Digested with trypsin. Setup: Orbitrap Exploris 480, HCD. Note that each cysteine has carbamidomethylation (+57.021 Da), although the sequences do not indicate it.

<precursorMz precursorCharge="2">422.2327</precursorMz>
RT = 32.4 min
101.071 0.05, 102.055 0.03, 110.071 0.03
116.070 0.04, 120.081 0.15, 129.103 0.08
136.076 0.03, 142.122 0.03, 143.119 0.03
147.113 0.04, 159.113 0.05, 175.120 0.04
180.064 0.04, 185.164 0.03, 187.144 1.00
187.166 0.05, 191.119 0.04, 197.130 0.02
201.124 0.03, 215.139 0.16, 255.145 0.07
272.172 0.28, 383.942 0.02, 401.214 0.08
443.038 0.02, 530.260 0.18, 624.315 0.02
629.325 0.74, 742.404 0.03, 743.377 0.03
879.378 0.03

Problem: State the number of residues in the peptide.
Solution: Its length is 7 residues.

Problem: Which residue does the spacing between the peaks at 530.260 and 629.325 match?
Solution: That is a gap of 99.065, so it matches valine (V) (residue mass 99.068).

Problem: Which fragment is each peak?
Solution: y(1) at 175.120, y(2) at 272.172, y(3) at 401.214, y(4) at 530.260, y(5) at 629.325, y(6) at 742.404, b(2) at 215.139, y(2)-17 at 255.145, b(2)-18 at 197.130, a(2) at 187.144, imm. E at 102.055

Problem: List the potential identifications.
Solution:
1. TIVEEPR (prob. 99%)